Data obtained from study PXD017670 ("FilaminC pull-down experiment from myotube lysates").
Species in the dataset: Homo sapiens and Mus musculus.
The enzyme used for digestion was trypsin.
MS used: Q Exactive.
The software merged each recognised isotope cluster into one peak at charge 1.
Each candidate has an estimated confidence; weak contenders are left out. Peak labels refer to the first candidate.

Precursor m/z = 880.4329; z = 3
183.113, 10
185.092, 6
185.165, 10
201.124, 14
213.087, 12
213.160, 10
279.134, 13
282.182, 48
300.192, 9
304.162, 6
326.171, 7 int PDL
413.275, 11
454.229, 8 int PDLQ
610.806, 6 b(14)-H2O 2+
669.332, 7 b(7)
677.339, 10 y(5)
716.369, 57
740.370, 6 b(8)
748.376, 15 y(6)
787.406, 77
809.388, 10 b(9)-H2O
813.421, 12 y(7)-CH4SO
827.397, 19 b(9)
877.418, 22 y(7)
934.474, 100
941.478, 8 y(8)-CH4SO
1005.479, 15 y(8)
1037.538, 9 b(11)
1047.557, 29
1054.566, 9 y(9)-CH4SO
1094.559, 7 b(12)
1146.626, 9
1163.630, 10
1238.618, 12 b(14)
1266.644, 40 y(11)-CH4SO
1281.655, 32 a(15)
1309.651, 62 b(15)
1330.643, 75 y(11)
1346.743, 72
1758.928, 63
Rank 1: AASGRPEASPLGSGAPDLQEAM[Oxidation]QNLR
Certainty: 0.90
Also possible: none close
Modified residues: oxidation on M22; Calculated monoisotopic mass: 2638.2769 Da; Explained intensity: 41%; Bond coverage: 11 of 25; Organism: Mus musculus